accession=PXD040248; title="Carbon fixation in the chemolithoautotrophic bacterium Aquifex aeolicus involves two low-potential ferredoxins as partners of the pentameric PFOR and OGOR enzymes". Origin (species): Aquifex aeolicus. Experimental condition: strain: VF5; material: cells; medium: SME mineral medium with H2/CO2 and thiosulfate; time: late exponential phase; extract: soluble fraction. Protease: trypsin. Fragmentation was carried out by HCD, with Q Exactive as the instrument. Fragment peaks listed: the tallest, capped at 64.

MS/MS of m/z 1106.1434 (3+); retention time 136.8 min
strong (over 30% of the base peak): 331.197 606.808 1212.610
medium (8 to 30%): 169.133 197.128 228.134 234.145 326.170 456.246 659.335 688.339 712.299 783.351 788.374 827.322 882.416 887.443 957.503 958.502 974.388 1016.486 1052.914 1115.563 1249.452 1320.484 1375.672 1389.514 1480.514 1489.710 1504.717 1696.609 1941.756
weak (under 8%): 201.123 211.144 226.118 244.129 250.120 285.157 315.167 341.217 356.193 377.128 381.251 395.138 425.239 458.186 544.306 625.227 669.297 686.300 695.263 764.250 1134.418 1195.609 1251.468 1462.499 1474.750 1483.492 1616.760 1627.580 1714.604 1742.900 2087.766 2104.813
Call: C(pyrocam)VDKPEDFC(cam)DAC(cam)FSLNYPVEVEDNVPSK [70%]
Assignments:
m/z 1212.610: y11
m/z 331.197: y3
m/z 606.808: y11++
m/z 1016.486: y9
m/z 1052.914: b17++
m/z 1320.484: b11
m/z 1480.514: b12
m/z 788.374: y7
m/z 1375.672: y12
m/z 1489.710: y13
m/z 827.322: b7
m/z 974.388: b8
m/z 197.128: internal-PV
m/z 712.299: b6
m/z 169.133: internal-PV-CO
m/z 1696.609: b14-H2O
m/z 688.339: y12++
m/z 887.443: y8
m/z 1249.452: b10
m/z 326.170: internal-PVE
m/z 228.134: internal-LN
m/z 659.335: y6
m/z 1115.563: y10
m/z 234.145: y2
m/z 1941.756: b16
m/z 1627.580: b13
m/z 1134.418: b9
m/z 544.306: y5
m/z 458.186: internal-VEDN
m/z 377.128: internal-C(cam)FS-H2O
m/z 1462.499: b12-H2O
m/z 244.129: internal-DK
m/z 425.239: internal-PVEV
m/z 2104.813: b17
m/z 695.263: b6-NH3
m/z 1714.604: b14
m/z 625.227: b10++
m/z 201.123: internal-SL
m/z 2087.766: b17-NH3
m/z 764.250: internal-PEDFC(cam)D
m/z 315.167: internal-SLN
m/z 395.138: internal-C(cam)FS